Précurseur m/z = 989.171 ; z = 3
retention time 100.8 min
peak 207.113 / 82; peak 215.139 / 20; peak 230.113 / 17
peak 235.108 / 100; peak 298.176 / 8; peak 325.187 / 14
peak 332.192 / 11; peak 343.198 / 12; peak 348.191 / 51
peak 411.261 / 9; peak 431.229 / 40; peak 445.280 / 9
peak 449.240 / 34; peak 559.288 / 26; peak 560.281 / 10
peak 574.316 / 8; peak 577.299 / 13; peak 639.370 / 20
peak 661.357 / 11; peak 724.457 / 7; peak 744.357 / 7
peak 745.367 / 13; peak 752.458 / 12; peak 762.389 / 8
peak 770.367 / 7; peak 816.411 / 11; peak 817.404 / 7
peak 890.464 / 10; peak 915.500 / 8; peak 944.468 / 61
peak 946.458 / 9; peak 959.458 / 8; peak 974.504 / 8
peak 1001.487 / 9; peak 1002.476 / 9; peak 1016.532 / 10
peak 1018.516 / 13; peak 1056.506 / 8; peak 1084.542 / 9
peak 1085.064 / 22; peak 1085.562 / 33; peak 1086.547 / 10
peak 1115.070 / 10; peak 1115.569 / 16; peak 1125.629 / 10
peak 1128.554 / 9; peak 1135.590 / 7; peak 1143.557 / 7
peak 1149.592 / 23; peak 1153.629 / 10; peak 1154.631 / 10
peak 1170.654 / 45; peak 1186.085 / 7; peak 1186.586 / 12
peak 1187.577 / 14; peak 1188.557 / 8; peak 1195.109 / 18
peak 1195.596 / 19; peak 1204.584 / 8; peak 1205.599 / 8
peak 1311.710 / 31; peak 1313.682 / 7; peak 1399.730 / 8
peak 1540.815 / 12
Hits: not identified
Measured neutral mass: 2964.491 Da

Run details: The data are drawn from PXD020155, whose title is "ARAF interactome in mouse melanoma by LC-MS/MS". This sample is of Mus musculus origin. Experimental condition: strain: NRAS-mutated mouse melanoma cells; material: cultured melanoma cells; medium: HAM F-12 with 10% fetal bovine serum; extract: anti-ARAF immunoprecipitation, on-bead tryptic digest. The proteins underwent trypsin digestion. The mass spectrometer used was Q Exactive HF-X, with HCD as the fragmentation method.